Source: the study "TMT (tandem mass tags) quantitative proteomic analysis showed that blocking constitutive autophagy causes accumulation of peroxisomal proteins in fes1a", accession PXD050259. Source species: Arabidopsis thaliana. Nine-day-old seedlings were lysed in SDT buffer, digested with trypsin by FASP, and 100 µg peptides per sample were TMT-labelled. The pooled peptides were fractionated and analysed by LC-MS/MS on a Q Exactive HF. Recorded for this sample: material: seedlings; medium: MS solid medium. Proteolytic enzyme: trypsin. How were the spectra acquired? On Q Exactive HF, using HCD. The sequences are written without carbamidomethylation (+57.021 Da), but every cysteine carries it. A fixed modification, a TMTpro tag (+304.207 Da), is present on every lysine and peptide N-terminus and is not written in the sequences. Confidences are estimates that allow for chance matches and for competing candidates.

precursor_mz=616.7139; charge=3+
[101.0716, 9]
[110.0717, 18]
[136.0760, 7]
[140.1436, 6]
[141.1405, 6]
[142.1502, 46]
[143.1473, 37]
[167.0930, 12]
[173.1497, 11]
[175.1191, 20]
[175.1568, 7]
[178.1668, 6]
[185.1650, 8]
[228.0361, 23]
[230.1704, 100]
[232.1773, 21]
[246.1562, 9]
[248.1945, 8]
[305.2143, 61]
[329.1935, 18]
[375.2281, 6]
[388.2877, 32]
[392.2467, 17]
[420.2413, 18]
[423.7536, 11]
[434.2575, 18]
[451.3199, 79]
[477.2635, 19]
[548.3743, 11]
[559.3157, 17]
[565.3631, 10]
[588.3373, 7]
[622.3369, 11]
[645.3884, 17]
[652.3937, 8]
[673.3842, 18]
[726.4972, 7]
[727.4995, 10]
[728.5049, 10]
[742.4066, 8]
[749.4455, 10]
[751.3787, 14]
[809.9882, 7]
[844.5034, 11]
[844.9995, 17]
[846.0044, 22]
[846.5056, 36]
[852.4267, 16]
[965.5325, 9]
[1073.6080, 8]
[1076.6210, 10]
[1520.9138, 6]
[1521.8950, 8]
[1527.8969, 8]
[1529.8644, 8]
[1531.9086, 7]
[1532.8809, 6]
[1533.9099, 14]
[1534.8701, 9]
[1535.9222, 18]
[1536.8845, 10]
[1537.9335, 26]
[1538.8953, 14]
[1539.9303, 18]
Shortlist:
#1 STEETIKK	fairly high, 90%
Modified residues: only the fixed ones | Elemental formula: C63[13C]21H145N13[15N]6O25 | Error: +0.7 ppm | Explained intensity: 18% | Bond coverage: 5 of 7 | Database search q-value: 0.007
Annotated peaks: whole tag 305.21 | b_1 392.25 | y_1 451.32 | b_3 622.34 | b_4 751.38 | b_5 852.43